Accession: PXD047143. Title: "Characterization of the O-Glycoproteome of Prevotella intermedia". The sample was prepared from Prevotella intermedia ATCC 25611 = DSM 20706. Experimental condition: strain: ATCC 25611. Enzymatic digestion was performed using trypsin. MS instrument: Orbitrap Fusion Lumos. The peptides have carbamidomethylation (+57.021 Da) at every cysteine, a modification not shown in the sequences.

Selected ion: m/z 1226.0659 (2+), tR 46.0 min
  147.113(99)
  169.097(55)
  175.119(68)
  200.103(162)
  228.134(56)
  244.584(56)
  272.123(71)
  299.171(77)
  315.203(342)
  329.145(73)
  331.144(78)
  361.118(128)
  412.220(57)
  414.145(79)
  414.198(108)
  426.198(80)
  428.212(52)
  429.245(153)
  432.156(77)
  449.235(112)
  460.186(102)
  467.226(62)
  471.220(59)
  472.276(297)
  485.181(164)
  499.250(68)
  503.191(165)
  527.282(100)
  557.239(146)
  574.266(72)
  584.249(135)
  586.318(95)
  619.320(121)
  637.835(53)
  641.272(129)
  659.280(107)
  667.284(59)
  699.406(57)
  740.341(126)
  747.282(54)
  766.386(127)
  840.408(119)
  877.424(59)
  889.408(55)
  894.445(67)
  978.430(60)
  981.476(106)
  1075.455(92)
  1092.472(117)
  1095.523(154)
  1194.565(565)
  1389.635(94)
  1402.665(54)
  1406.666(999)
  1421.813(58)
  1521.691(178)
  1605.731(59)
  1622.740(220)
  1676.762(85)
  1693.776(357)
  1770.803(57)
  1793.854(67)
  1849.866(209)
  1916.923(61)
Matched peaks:
| m/z | ion |
|---|---|
| 147.11 | y1 +K |
| 315.20 | y3 +PA |
| 429.25 | y4 +N |
| 619.32 | y5 +W[+3.9949] |
| 766.39 | y6 +F |
| 894.45 | y7 +Q |
| 981.48 | y8 +S |
| 1095.52 | y9 +N |
| 1406.67 | y12 +PDV |
| 1521.69 | y13 +D |
| 1622.74 | y14 +T |
| 1693.78 | y15 +A |
| 1849.87 | y17 +GV |
| 200.10 | b3 +AAG |
| 331.14 | b4 +M |
| 503.19 | b6 +GD |
| 659.28 | b8 +VG |
| 412.22 | y4-NH3 |
| 877.42 | y7-NH3 |
| 1389.64 | y12-NH3 |
| 1676.76 | y15-NH3 |
| 485.18 | b6-H2O |
| 584.25 | b7-H2O |
| 641.27 | b8-H2O |
| 740.34 | b9-H2O |
| 169.10 | internal PA |
| 228.13 | internal GVA |
| 272.12 | internal GDV |
| 329.15 | internal DVN |
| 361.12 | internal GMGD |
| 426.20 | internal PDVN |
First choice: AAGMGDVGVATDPDVNSQFW[+3.9949]NPAK 90%
PTMs: oxidation to kynurenine on W20
Monoisotopic mass: 2450.1172 Da
Mass error: +0.0 ppm
Explained intensity: 61%
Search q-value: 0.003
Observed mass: 2450.117 Da